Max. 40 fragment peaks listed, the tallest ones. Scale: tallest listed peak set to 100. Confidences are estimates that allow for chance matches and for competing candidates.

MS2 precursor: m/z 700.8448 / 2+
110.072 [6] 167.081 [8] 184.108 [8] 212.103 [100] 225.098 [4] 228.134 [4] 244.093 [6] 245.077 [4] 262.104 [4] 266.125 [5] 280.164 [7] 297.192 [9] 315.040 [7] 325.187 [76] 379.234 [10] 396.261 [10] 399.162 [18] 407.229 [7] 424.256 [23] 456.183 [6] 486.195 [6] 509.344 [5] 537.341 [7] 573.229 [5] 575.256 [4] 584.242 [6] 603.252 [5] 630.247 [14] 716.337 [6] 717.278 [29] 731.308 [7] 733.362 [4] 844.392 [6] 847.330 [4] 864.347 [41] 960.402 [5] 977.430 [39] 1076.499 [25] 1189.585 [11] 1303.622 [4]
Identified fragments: b2+ (212.10) | b3+ (325.19) | y8+ (864.35) | y9+ (977.43) | y7+ (717.28) | y10+ (1076.50) | b4+ (424.26) | y3+ (399.16) | y6+ (630.25) | y11+ (1189.59) | a4+ (396.26) | a3+ (297.19) | a2+ (184.11) | b5+ (537.34) | b4-NH3+ (407.23) | y2-H2O+ (244.09) | immonium H (110.07) | y4+ (486.20) | int HQ (266.13) | y5+ (573.23) | a5+ (509.34) | y9-NH3+ (960.40) | y2+ (262.10) | y8-NH3+ (847.33) | int NI (228.13) | y12+ (1303.62) | int SH (225.10) | y2-NH3+ (245.08)
Leading candidate: PNIVLFSGSSHQD (99%)
Precursor mass error: +1.3 ppm; Cleavages seen: 11 of 12; Source protein: Ribose-phosphate pyrophosphokinase 2 (PRPS2, P11908); Protein positions: 2-14; Precursor neutral mass: 1399.675 Da; Residues the ladder does not order: Q12-D13

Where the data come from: The sample analysed here came from Homo sapiens. MS2 fragmentation method: HCD.